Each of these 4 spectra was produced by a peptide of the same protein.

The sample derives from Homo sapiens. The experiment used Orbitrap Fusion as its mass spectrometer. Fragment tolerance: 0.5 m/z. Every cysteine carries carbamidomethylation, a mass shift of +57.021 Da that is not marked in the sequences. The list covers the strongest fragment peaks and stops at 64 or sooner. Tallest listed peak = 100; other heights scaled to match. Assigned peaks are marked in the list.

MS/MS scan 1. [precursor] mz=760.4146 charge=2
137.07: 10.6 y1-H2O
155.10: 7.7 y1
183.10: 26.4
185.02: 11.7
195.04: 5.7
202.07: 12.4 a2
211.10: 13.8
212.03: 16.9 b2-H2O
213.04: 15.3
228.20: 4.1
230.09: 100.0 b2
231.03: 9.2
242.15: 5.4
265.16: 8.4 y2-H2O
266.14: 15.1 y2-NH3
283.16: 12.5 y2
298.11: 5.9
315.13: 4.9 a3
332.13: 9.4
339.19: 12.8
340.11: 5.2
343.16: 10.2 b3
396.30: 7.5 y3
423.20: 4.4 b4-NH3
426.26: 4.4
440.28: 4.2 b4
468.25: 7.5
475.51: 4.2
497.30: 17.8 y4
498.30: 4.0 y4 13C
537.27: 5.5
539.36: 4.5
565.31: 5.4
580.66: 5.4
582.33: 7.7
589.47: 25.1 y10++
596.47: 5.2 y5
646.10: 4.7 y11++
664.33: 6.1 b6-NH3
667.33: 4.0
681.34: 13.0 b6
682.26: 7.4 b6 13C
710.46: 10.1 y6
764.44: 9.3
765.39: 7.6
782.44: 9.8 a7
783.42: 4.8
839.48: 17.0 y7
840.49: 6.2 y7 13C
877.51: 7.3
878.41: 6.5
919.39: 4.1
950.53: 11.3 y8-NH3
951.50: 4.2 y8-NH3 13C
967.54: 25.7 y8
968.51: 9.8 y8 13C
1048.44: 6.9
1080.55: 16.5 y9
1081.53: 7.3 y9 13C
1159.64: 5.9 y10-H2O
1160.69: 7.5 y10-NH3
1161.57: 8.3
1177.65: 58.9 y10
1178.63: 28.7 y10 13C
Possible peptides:
* DNLPLQENVTIQK[Label:13C(6)15N(2)], 0.99

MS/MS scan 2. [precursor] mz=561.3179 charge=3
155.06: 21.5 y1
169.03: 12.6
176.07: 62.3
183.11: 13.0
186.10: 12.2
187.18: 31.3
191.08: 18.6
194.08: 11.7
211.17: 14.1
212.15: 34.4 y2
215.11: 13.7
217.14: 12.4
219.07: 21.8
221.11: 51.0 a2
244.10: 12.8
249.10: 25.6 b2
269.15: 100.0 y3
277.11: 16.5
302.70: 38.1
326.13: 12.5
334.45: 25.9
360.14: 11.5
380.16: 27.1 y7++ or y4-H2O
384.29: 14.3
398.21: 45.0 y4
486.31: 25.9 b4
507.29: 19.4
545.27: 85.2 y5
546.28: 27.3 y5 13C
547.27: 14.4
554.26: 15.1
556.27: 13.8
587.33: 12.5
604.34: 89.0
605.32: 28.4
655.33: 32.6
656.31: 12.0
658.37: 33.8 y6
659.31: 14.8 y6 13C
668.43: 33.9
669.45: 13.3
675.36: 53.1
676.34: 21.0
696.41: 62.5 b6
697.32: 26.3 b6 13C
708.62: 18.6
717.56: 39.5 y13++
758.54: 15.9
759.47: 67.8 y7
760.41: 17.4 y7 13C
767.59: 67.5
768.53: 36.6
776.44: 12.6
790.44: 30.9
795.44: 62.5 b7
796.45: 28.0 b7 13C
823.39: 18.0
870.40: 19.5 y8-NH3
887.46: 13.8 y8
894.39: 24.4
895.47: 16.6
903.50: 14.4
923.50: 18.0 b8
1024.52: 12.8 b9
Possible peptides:
* FTAR[Label:13C(6)15N(4)]PLVQTIFEGGK[Label:13C(6)15N(2)], 0.99

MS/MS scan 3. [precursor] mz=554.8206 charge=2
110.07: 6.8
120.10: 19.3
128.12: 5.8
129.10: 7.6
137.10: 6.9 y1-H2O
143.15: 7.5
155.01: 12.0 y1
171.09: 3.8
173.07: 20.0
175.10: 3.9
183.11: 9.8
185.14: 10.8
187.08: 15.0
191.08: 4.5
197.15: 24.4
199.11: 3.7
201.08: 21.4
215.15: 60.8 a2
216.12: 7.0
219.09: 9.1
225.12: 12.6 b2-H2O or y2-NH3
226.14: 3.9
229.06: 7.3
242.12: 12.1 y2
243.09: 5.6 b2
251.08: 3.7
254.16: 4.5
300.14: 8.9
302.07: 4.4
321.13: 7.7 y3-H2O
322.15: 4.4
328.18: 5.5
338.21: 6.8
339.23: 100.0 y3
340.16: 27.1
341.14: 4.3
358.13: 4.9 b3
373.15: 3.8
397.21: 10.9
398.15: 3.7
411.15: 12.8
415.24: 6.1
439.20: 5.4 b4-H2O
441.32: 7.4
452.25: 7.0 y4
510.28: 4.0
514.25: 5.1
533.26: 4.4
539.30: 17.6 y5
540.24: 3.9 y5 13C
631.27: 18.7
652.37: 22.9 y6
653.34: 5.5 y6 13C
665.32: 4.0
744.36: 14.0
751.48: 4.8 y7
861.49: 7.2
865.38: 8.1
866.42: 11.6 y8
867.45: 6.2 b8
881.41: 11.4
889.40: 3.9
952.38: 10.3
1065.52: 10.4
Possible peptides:
* EIDVISIPSK[Label:13C(6)15N(2)], 0.99

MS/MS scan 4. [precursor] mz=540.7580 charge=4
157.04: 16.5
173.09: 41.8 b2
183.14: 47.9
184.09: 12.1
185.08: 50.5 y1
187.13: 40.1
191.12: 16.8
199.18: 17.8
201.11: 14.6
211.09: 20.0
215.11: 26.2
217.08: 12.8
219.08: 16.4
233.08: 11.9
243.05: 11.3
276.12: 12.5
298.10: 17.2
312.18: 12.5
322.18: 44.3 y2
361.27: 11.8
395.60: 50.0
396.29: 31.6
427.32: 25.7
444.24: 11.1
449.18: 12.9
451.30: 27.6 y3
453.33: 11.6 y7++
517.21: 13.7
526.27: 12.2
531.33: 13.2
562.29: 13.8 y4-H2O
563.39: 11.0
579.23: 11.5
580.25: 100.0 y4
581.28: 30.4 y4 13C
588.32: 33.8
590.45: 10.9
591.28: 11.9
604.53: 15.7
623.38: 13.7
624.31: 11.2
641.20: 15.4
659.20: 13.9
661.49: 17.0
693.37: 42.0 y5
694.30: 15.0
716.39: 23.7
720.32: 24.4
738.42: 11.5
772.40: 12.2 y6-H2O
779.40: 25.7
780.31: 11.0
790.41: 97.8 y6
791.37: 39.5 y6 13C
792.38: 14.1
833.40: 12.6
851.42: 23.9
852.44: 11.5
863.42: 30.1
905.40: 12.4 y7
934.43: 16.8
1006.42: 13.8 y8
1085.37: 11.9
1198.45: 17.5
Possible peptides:
* ATLECHPLTMTDPIEEHR[Label:13C(6)15N(4)], 0.99

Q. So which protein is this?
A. Kinesin-like protein KIF2C (KIF2C, Q99661).

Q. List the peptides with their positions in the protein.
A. DNLPLQENVTIQK (78-90), ATLECHPLTMTDPIEEHR (241-258), EIDVISIPSK (277-286), FTARPLVQTIFEGGK (327-341).

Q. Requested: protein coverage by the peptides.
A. Covered: 56 of 725 residues = 8%.